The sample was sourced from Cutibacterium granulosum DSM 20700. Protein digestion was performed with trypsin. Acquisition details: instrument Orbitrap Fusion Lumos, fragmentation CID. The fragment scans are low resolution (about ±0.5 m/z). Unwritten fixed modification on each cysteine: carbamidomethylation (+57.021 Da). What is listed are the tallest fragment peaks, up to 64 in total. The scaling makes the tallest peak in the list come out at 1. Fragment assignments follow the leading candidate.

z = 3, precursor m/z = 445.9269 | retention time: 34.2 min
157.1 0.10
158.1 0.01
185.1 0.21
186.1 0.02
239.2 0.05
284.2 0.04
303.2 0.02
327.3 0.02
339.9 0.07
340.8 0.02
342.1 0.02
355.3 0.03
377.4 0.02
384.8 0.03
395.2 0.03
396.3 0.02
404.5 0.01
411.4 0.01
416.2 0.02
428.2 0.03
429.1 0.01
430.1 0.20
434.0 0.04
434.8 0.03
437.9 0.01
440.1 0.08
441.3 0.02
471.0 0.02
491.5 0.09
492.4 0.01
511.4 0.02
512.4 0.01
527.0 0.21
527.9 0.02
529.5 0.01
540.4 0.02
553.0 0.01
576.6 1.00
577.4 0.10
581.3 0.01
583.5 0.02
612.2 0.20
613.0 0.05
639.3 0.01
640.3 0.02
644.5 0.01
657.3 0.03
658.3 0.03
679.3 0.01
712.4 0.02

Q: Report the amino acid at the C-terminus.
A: Arginine, symbol R.

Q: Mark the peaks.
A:
157.1,a(2) or y(1)-H2O
185.1,b(2)
284.2,b(3)
355.3,b(4)
440.1,prec-H2O^3
491.5,y(8)^2
527.0,y(9)^2
576.6,y(10)^2
612.2,y(11)^2

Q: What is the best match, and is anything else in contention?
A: {"LAVALETYATKR": "near certain"}